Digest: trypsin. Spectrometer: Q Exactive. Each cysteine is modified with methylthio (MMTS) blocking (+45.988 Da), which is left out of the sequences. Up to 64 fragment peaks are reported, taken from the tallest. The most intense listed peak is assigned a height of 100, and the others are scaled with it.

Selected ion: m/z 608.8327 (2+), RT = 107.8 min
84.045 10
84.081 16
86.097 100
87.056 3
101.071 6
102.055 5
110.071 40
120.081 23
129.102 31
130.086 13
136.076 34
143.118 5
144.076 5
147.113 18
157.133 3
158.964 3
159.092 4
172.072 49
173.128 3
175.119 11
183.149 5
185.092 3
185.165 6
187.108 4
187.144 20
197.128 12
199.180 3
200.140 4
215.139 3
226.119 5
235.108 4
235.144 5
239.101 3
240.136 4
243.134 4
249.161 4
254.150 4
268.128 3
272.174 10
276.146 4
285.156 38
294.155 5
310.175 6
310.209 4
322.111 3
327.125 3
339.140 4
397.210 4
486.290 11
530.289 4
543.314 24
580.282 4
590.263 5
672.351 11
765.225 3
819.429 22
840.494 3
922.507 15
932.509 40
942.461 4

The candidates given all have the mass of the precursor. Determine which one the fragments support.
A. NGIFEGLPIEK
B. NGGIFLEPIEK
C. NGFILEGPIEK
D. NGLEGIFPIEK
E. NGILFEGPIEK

E = NGILFEGPIEK. How many b and y ions does each candidate match? 5 for A, 3 for B, 5 for C, 5 for D and 8 for E.

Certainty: confident, 99%
Fragment assignments: 86.097: L/I immonium, 172.072: b2+, 932.509: y8+, 285.156: b3+, 129.102: y1-H2O+, 543.314: y5+, 120.081: F immonium, 819.429: y7+, 147.113: y1+, 84.081: K-NH3 immonium, 130.086: y1-NH3+, 486.290: y4+, 672.351: y6+, 84.045: E-H2O immonium, 102.055: E immonium, 144.076: a2+, 243.134: int(IE), 397.210: int(EGPI), 215.139: int(IE-CO), 87.056: a1+, 268.128: b3-NH3+